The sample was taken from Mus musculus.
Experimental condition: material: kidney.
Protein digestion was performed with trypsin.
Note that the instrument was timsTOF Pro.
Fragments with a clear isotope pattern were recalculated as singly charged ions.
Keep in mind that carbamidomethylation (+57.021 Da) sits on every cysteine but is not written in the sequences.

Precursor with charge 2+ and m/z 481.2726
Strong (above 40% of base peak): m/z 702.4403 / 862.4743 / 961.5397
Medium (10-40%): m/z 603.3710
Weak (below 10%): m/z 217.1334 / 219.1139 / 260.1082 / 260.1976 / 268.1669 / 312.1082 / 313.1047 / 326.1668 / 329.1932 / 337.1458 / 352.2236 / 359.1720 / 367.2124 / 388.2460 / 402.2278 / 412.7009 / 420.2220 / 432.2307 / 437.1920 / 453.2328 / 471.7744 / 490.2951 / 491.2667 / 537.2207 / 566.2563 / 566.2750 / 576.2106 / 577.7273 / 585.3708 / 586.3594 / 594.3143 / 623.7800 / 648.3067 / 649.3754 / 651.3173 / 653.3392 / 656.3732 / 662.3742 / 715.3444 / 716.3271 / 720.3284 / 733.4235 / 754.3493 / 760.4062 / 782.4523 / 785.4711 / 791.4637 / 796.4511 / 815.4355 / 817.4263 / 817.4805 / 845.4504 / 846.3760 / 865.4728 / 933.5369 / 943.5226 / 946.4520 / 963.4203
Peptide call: VCVK[hydroxyisobutyryl]EIK (fairly confident)
Mods: hydroxyisobutyrylation on K4
Molecular formula: C42H76N10O13S
Theoretical neutral mass: 960.5314 Da
Matched intensity: 68%
Bond coverage: 5 of 6
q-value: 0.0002
From protein: Lon protease homolog 2, peroxisomal (Lonp2, Q9DBN5)
Protein positions: 289-295
Precursor neutral mass: 960.531 Da
Explained peaks: b2 (260.1082), y2 (260.1976), b3 (359.1720), y4 (603.3710), y5 (702.4403), b6 (815.4355), y6-NH3 (845.4504), y6 (862.4743), parent (961.5397)